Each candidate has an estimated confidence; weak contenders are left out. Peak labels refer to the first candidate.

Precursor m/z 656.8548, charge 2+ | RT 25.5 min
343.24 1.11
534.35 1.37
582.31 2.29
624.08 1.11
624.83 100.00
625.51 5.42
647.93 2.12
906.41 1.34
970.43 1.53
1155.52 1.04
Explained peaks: {"534.35": "y3 +TGK[TMT6plex]", "343.24": "b1 +[TMT6plex]-I", "647.93": "precursor-18^2+"}
Best hit: [TMT6plex]-IC[Carbamidomethyl]M[Oxidation]ETGK[TMT6plex], 90%
Modifications: a TMT 6/10/11-plex tag on the N-terminus, carbamidomethylation on C2, oxidation on M3 and a TMT 6/10/11-plex tag on K7 | Formula: C49[13C]8H99N11[15N]2O17S2 | Precursor mass error: +1.4 ppm | Share of listed intensity explained: 4% | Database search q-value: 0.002 | Protein match: E3 ubiquitin-protein ligase RNF213 (RNF213, Q63HN8) | Species: Homo sapiens | Residues whose order the peaks leave open: C2-E4, T5-K7

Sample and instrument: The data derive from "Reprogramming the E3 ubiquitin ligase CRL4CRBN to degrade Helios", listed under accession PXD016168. The sample analysed here came from Homo sapiens. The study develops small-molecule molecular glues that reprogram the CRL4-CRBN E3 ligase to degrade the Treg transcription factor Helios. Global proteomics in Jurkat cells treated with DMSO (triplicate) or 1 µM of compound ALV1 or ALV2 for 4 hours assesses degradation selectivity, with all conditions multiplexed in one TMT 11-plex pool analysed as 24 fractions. The sample: run type: fraction series; strain: Jurkat; material: cells; health: T-cell acute lymphoblastic leukemia cell line; time: 4 hours; tmt channels: vehicle (DMSO) x3, ALV1 1 µM, ALV2 1 µM; fraction: 5. The protease used was trypsin. Spectra from Orbitrap Fusion Lumos, fragmentation method CID. The fragment scans are low resolution (about ±0.5 m/z).